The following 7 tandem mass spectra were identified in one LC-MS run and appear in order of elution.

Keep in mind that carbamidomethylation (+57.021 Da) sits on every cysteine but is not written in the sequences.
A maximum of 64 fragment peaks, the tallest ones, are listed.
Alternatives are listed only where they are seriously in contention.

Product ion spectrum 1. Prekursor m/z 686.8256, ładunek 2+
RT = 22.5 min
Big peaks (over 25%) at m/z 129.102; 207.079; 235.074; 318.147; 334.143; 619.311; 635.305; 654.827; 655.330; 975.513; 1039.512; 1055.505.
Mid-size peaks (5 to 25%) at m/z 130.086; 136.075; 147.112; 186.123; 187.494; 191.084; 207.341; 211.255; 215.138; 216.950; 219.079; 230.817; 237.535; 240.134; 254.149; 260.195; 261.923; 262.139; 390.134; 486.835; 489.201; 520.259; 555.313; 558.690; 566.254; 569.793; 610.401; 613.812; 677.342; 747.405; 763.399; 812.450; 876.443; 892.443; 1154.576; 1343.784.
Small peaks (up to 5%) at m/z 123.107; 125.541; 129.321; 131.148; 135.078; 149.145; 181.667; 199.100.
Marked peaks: 147.112: y1 +K | 635.305: y5 | 763.399: y6 +K | 892.443: y7 +E | 1055.505: y8 +Y | 1154.576: y9 +V | 219.079: b2 +M(+15.99)A | 318.147: b3 +V | 129.102: y1-H2O | 130.086: y1-NH3 | 254.149: b3-CH4SO | 191.084: a2 | 654.827: precursor-CH4SO^2 | 390.134: internal-PEM(+31.99) | 489.201: internal-PEM(+31.99)V | 136.075: imm Y | 655.330: precursor-CH4SO^2 13C
Suggested sequence: M(+15.99)AVYEKPEM(+31.99)VK (very likely)
Molecular formula: C59H97N13O20S2
Species: Flavobacterium johnsoniae
Observed mass: 1371.637 Da

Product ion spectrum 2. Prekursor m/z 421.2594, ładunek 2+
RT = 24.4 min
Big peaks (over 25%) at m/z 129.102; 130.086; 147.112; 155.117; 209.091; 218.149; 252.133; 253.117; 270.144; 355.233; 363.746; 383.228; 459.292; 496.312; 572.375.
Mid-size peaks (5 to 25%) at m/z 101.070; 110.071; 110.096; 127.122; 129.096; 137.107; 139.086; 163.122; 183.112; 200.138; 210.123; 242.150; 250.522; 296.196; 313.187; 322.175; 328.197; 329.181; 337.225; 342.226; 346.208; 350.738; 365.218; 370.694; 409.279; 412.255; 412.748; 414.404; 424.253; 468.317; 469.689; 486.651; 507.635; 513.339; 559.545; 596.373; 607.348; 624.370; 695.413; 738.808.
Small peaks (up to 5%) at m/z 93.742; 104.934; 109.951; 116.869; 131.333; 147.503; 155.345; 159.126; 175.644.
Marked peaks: 147.112: y1 +K | 218.149: y2 +A | 346.208: y3 +Q | 459.292: y4 +L | 572.375: y5 +I | 350.738: y6^2 +K | 270.144: b2 +(+26.02)-DK | 383.228: b3 +I | 496.312: b4 +L | 624.370: b5 +Q | 695.413: b6 +A | 129.102: y1-H2O | 130.086: y1-NH3 | 200.138: y2-H2O | 328.197: y3-H2O | 329.181: y3-NH3 | 342.226: y6-NH3^2 | 252.133: b2-H2O | 253.117: b2-NH3 | 365.218: b3-H2O | 607.348: b5-NH3 | 242.150: a2 | 355.233: a3 | 468.317: a4 | 596.373: a5 | 412.255: precursor-H2O^2 | 412.748: precursor-NH3^2 | 313.187: internal-LQA | 101.070: imm Q
Suggested sequence: (+26.02)-DKILQAK (very likely)
Species: Flavobacterium johnsoniae
Observed mass: 840.504 Da

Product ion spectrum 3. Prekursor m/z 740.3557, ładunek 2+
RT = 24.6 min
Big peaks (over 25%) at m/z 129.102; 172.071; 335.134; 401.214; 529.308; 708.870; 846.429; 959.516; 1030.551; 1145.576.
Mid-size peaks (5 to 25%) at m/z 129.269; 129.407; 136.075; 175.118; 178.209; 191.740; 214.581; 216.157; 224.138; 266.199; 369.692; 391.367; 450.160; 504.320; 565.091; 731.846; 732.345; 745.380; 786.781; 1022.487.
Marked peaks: 175.118: y1 +R | 401.214: y3 +PE | 529.308: y4 +K | 745.380: y6 +TD | 846.429: y7 +T | 959.516: y8 +I | 1030.551: y9 +A | 1145.576: y10 +D | 172.071: b2 +NG | 335.134: b3 +Y | 450.160: b4 +D | 731.846: precursor-NH3^2 | 136.075: imm Y | 732.345: precursor-NH3^2 13C
Suggested sequence: NGYDAITTDKPER (near certain)
Molecular formula: C62H98N18O24
Species: Flavobacterium johnsoniae
Observed mass: 1478.697 Da

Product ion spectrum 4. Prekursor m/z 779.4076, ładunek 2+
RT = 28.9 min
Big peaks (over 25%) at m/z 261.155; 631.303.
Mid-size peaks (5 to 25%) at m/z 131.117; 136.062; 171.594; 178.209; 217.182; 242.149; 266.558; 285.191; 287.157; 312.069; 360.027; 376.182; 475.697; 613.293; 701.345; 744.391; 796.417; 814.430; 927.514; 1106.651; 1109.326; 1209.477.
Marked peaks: 261.155: y3 +GGK | 376.182: y4 +N(+0.98) | 631.303: y7 +PGT | 744.391: y8 +I | 242.149: b2 +IQ | 701.345: b6 | 814.430: b7 +L | 927.514: b8 +I | 613.293: y7-H2O | 796.417: b7-H2O
Suggested sequence: IQEDSKLIPGTN(+0.98)GGK (very likely)
Molecular formula: C66H112N18O25
Species: Flavobacterium johnsoniae
Observed mass: 1556.801 Da

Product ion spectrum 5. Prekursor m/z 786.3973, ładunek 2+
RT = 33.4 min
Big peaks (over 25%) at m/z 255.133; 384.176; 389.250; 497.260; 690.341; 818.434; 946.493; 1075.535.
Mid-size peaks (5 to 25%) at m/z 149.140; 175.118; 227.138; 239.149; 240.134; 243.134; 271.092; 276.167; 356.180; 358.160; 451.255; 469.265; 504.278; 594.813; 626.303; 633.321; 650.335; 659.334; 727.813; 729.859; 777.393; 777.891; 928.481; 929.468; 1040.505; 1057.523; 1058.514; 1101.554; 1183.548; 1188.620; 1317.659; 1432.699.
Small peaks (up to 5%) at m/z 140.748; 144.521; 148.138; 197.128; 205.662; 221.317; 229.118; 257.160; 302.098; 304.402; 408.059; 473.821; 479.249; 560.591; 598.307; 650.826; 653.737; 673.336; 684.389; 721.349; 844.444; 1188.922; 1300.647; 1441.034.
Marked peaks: 175.118: y1 +R | 276.167: y2 +T | 389.250: y3 +I | 504.278: y4 +D | 633.321: y5 +E | 690.341: y6 +G | 818.434: y7 +K | 946.493: y8 +Q | 1075.535: y9 +E | 1188.620: y10 +L | 594.813: y10^2 | 1317.659: y11 +E | 659.334: y11^2 | 1432.699: y12 +D | 255.133: b2 +(+26.02)-ID | 384.176: b3 +E | 497.260: b4 +L | 626.303: b5 +E | 1183.548: b10 | 928.481: y8-H2O | 929.468: y8-NH3 | 1057.523: y9-H2O | 1058.514: y9-NH3 | 650.335: y11-H2O^2 | 650.826: y11-NH3^2 | 479.249: b4-H2O | 227.138: a2 | 356.180: a3 | 469.265: a4 | 598.307: a5 | 777.393: precursor-H2O^2 | 777.891: precursor-NH3^2 | 229.118: internal-DI | 243.134: internal-EL | 257.160: internal-QK | 302.098: internal-GED | 358.160: internal-DEL
Suggested sequence: (+26.02)-IDELEQKGEDITR (very likely)
Species: Flavobacterium johnsoniae
Observed mass: 1570.780 Da

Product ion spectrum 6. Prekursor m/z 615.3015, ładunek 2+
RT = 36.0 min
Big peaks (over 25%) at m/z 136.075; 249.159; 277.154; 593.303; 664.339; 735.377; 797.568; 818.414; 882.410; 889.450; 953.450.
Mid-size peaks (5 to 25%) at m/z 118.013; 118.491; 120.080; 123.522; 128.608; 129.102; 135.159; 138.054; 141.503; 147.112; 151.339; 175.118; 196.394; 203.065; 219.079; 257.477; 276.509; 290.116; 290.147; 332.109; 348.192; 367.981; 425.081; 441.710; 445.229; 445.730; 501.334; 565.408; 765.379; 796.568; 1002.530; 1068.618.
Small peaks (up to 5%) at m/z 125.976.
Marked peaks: 175.118: y1 +R | 290.147: y2 +D | 593.303: y4 +W(+3.99)L | 664.339: y5 +A | 735.377: y6 +A | 882.410: y7 +M(+15.99) | 441.710: y7^2 | 953.450: y8 +A | 277.154: b2 +YL | 348.192: b3 +A | 818.414: y7-CH4SO | 889.450: y8-CH4SO | 1002.530: y9-CH4SO | 249.159: a2 | 219.079: internal-AM(+15.99) | 290.116: internal-AM(+15.99)A | 136.075: imm Y
Suggested sequence: YLAM(+15.99)AAW(+3.99)LDR (very likely)
Molecular formula: C55H84N14O16S
Species: Flavobacterium johnsoniae
Observed mass: 1228.588 Da

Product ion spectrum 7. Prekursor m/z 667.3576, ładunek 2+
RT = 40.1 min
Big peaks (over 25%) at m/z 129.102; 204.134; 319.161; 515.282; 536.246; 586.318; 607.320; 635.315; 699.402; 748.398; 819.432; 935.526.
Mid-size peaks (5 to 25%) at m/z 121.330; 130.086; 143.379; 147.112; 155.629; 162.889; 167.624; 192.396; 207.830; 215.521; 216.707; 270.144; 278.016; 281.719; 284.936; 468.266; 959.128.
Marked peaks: 147.112: y1 +K | 204.134: y2 +G | 319.161: y3 +D | 515.282: y5 +PV | 586.318: y6 +A | 699.402: y7 +L | 935.526: y9 +HV | 468.266: y9^2 | 270.144: b2 +(+42.01)-NI | 536.246: b4 +EH | 635.315: b5 +V | 748.398: b6 +L | 819.432: b7 +A | 129.102: y1-H2O | 130.086: y1-NH3 | 607.320: a5
Suggested sequence: (+42.01)-NIEHVLAPVDGK (very likely)
Molecular formula: C59H96N16O19
Species: Flavobacterium johnsoniae
Observed mass: 1332.701 Da

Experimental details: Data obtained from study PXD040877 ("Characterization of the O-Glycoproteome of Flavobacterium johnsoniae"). The analysed material came from Flavobacterium johnsoniae UW101. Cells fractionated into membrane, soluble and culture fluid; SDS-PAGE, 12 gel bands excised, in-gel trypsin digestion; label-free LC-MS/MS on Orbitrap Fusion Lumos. Conditions of this sample: strain: UW101; extract: SDS-PAGE gel bands, trypsin digest. The protein sample was treated with trypsin for digestion. Instrument of acquisition: Orbitrap Fusion Lumos.